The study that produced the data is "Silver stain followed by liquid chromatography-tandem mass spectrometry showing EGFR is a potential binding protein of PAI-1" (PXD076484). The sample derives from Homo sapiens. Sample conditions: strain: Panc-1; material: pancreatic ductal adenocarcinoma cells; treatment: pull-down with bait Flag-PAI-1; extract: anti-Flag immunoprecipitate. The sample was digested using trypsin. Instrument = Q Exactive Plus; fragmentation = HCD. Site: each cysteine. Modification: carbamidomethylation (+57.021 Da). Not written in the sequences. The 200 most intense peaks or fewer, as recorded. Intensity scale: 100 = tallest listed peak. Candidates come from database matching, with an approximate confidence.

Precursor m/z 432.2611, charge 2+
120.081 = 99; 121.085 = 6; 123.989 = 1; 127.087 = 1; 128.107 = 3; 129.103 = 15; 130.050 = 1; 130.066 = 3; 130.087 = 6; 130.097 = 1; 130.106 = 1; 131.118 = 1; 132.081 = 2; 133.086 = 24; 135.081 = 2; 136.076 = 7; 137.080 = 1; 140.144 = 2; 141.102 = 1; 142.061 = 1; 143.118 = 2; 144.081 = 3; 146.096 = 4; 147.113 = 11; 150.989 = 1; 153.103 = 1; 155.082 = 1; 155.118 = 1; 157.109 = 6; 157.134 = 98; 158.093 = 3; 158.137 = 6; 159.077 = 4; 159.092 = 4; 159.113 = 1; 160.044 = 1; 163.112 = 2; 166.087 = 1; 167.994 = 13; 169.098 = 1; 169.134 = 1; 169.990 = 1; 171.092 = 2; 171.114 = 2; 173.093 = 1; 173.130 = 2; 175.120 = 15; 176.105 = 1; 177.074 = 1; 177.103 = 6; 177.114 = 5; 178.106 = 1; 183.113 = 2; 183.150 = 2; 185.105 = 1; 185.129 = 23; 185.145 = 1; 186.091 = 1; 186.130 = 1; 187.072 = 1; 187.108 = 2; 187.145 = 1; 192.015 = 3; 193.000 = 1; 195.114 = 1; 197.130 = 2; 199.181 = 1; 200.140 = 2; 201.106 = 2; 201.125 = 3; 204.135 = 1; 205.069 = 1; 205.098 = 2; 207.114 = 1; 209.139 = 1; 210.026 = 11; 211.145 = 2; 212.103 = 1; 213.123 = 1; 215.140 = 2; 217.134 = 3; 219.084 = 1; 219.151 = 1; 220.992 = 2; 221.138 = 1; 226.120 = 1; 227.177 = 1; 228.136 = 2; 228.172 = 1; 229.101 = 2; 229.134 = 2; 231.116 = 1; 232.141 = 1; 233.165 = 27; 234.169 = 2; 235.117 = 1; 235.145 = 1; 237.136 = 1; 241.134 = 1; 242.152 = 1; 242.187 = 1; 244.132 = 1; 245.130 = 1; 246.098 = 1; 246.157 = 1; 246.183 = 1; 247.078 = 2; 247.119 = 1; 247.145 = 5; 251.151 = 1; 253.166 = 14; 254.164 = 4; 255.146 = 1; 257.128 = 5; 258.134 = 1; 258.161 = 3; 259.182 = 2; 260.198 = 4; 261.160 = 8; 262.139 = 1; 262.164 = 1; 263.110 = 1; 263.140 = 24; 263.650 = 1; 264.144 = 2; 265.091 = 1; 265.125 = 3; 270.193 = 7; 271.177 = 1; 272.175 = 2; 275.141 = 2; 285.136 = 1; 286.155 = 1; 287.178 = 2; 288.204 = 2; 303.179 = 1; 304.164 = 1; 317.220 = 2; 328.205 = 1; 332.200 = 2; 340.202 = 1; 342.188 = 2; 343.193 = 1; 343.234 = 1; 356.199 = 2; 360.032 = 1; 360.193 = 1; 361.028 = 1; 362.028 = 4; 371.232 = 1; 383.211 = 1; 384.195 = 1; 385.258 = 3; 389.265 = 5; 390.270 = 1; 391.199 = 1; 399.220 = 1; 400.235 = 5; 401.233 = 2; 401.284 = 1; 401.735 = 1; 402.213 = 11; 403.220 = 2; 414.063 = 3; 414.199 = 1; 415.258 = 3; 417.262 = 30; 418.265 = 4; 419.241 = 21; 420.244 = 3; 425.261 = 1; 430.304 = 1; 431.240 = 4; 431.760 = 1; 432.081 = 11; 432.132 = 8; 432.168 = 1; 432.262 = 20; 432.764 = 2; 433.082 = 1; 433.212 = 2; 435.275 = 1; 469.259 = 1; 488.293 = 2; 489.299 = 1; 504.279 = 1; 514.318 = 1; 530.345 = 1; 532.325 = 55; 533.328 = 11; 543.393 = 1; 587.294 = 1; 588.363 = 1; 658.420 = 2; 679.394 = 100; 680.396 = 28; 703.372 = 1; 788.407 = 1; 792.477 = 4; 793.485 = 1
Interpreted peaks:
| m/z | ion |
|---|---|
| 679.394 | y5 |
| 120.081 | immonium F |
| 157.134 | a2 |
| 532.325 | y4 |
| 417.262 | internal FIR |
| 680.396 | y5 isotope |
| 233.165 | internal LF-CO |
| 263.140 | y2 |
| 185.129 | b2 |
| 419.241 | y3 |
| 432.262 | precursor 2+ |
| 402.213 | y3-NH3 |
| 533.328 | y4 isotope |
| 261.160 | internal LF |
| 270.193 | internal IR |
| 121.085 | immonium F isotope |
| 158.137 | a2 isotope |
| 418.265 | internal FIR isotope |
| 792.477 | y6 |
| 254.164 | internal RP |
| 420.244 | y3 isotope |
| 234.169 | internal LF-CO isotope |
| 403.220 | y3-NH3 isotope |
| 401.233 | y3-H2O |
| 432.764 | precursor 2+ isotope |
| 332.200 | b3 |
| 264.144 | y2 isotope |
| 245.130 | y2-H2O |
| 530.345 | internal LFIR |
| 262.164 | internal LF isotope |
| 514.318 | y4-H2O |
| 166.087 | y1 |
| 340.202 | y5 2+ |
| 186.130 | b2 isotope |
| 793.485 | y6 isotope |
Suggested sequence: ALFIRPF
Posterior probability: 95%
Competing matches: none
PTMs: none
Monoisotopic mass: 862.5065 Da
Cleavages seen: 6 of 6
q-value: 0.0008
From protein: ATP-binding cassette sub-family F member 2 (ABCF2, Q9UG63)
Position in protein: 242-248
Protein's organism: Homo sapiens
Specificity: one end was not made by the enzyme